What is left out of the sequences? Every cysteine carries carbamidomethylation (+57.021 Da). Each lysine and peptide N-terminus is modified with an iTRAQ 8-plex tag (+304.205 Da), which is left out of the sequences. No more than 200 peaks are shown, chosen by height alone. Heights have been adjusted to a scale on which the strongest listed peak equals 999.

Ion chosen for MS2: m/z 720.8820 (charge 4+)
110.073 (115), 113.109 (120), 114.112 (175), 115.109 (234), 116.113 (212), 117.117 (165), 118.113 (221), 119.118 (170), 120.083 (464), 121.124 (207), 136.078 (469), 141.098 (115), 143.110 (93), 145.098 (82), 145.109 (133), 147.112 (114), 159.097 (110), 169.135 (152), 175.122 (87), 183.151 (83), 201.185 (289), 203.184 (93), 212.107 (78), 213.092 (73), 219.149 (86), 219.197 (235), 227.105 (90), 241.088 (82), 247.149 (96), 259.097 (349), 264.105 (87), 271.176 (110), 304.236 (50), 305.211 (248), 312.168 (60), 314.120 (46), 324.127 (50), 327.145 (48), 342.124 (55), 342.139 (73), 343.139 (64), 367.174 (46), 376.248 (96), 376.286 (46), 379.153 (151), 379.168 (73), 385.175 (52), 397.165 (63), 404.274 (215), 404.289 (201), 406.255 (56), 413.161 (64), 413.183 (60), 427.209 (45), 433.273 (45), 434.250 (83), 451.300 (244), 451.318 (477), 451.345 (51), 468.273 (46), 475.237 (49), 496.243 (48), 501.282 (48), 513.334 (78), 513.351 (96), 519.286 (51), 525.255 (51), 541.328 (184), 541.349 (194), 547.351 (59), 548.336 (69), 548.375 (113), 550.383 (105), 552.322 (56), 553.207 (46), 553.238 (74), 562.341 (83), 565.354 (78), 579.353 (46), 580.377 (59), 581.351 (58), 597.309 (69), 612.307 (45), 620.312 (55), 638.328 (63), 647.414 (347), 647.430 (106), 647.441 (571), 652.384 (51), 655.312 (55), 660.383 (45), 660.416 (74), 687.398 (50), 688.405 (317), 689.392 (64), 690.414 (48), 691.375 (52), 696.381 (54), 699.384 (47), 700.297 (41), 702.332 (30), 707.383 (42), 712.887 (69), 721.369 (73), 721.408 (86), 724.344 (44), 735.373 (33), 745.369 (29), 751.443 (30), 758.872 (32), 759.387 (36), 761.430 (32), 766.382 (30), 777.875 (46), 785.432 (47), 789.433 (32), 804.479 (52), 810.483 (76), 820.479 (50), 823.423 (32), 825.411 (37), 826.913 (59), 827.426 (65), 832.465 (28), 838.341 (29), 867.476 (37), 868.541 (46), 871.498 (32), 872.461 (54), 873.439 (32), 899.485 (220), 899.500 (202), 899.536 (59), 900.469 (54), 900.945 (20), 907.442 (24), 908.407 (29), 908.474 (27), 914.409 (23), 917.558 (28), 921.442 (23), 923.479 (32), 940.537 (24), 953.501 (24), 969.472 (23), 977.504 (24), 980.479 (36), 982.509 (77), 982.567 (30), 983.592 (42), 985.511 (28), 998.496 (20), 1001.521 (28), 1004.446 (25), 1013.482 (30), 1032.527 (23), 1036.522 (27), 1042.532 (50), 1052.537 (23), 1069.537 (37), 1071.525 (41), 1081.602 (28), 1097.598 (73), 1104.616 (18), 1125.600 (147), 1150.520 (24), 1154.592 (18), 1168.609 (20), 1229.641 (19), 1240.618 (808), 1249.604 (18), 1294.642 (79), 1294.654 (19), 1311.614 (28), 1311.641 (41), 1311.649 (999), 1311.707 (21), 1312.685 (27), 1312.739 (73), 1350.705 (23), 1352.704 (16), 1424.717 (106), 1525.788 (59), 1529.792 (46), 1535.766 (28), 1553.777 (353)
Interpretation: VHFPNPEDAIEVFVDGYPVK, confident, 99%
Elemental formula: C121[13C]14H202N30[15N]2O37; Monoisotopic mass: 2879.5319 Da; Matched intensity: 43%; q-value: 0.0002; Protein match: NADH dehydrogenase [ubiquinone] iron-sulfur protein 1, mitochondrial (Ahy_A03g011295, A0A445DQB8); Residues: 63-82; Protein's organism: Arachis hypogaea
Matched peaks:
m/z 451.318: y1 +K
m/z 550.383: y2 +V
m/z 647.441: y3 +P
m/z 982.567: y6 +DGY
m/z 1081.602: y7 +V
m/z 785.432: y11(2+)
m/z 404.274: b1 +V
m/z 541.349: b2 +H
m/z 271.176: b2(2+)
m/z 688.405: b3 +F
m/z 899.500: b5 +PN
m/z 1125.600: b7 +PE
m/z 1240.618: b8 +D
m/z 1311.649: b9 +A
m/z 1424.717: b10 +I
m/z 712.887: b10(2+)
m/z 1553.777: b11 +E
m/z 900.469: b13(2+) +VF
m/z 982.509: y15-H2O(2+)
m/z 612.307: b8-NH3(2+)
m/z 1294.642: b9-NH3
m/z 1535.766: b11-H2O
m/z 998.496: b15-H2O(2+)
m/z 376.286: a1
m/z 513.351: a2
m/z 660.416: a3
m/z 1097.598: a7
m/z 1525.788: a11
m/z 110.073: imm(H)
m/z 136.078: imm(Y)
m/z 305.211: cleaved tag
m/z 113.109: reporter
m/z 114.112: reporter
m/z 115.109: reporter
m/z 116.113: reporter
m/z 117.117: reporter
m/z 118.113: reporter
m/z 119.118: reporter

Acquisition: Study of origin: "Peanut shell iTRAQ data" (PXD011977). The sample derives from Arachis hypogaea. Sample details: run type: fraction series; material: shell; extract: high-pH reversed-phase peptide fraction; itraq channels: mixed treatment conditions. Proteins were digested with trypsin. What were the spectra measured on? TripleTOF 5600.